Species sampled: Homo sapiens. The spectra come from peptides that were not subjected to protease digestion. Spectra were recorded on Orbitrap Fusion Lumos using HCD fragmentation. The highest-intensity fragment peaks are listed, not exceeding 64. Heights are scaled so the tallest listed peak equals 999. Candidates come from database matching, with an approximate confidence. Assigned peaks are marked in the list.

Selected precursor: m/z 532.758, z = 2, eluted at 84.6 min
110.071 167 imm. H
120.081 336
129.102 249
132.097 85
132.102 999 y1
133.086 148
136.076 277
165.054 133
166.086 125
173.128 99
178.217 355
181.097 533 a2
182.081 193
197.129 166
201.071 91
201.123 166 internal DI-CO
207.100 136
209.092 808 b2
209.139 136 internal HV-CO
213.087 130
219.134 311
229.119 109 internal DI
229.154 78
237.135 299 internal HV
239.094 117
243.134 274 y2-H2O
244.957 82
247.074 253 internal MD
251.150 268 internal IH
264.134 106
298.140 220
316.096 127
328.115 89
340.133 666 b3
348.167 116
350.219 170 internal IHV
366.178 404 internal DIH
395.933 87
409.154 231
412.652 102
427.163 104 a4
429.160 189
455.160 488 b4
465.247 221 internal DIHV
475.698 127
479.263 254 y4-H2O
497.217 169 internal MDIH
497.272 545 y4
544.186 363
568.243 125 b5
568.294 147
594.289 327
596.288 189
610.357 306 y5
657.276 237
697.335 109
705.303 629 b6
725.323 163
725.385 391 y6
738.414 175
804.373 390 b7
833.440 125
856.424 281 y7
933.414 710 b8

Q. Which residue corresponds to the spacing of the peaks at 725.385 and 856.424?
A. With a residue mass of 131.040, methionine (M) matches the gap of 131.039.

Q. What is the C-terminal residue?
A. Leucine or isoleucine, symbol L/I.

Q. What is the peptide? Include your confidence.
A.
#1 (-17.03)-QPMDIHVEL [0.99]

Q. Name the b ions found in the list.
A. b2, b3, b4, b5, b6, b7 and b8.

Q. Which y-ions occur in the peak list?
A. y1, y4, y5, y6 and y7.

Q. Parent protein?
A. Intermembrane lipid transfer protein VPS13C (VPS13C, Q709C8), residues 782 to 790.

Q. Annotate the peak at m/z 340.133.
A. Peak at m/z 340.133, assigned b3: the first 3 residues (QPM), charge 1+.